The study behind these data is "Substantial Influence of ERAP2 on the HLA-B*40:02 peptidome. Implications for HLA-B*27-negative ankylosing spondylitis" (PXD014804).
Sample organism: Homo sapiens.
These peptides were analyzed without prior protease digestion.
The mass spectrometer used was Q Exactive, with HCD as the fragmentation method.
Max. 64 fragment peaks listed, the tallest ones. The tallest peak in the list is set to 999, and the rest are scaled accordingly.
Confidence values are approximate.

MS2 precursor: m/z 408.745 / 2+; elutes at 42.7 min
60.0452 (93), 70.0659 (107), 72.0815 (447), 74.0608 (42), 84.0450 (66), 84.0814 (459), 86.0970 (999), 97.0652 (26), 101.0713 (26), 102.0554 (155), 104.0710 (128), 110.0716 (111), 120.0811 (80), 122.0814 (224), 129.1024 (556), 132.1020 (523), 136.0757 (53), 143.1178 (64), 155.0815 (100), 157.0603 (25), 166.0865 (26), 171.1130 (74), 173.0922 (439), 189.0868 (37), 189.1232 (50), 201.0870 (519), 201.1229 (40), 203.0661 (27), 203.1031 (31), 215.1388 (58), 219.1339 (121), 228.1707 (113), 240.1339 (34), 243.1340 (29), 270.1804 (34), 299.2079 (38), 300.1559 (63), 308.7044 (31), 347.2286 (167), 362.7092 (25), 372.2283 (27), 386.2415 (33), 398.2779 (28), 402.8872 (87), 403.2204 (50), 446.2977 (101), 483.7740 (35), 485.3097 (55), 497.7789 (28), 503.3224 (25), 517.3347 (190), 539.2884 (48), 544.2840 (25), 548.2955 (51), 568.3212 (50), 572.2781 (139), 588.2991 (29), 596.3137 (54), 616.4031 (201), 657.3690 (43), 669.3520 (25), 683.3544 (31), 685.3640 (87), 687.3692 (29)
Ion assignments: 60.05 imm(S) | 72.08 imm(V) | 84.05 imm(E-H2O) | 84.08 imm(K-NH3) | 86.10 imm(L/I) | 102.06 imm(E) | 132.10 y1 | 143.12 VA-CO internal | 171.11 VA internal | 173.09 a2 | 201.09 b2 | 201.12 y2-H2O | 215.14 y4-NH3^2 | 219.13 y2 | 228.17 VK internal | 270.18 VAV internal | 299.21 AVK internal | 300.16 b3 | 308.70 y6^2 | 347.23 y3 | 386.24 AVKS internal | 398.28 VAVK internal | 446.30 y4 | 517.33 y5 | 616.40 y6
Best hit: AEVAVKSL (99%)
Modifications: none | Formula: C36H65N9O12 | Backbone bonds with an ion: 6 of 7 | Species: Homo sapiens